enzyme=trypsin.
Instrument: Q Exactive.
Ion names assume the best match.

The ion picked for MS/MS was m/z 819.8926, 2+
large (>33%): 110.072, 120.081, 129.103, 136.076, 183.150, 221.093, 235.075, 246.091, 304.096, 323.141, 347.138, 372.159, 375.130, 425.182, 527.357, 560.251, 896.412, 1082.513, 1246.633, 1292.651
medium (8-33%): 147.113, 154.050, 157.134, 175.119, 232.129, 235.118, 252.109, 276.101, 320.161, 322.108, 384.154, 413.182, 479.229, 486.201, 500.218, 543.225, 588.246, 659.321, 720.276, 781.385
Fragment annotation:
- 147.113: y1
- 527.357: y5
- 1246.633: y12
- 235.075: b2
- 322.108: b3
- 129.103: y1-H2O
- 304.096: b3-H2O
- 375.130: b4-H2O
- 136.076: imm(Y)
Call: SM(+15.99)SAPGTAYDDPLLGK
Conf.: 0.90
Molecular formula: C70H111N17O26S; Calculated mass: 1637.7607 Da; Mass error: +6.1 ppm; Explained intensity: 30%; Backbone bonds with an ion: 5 of 15; Stretches of unproven order: S1-M2, P5-D11, P12-G15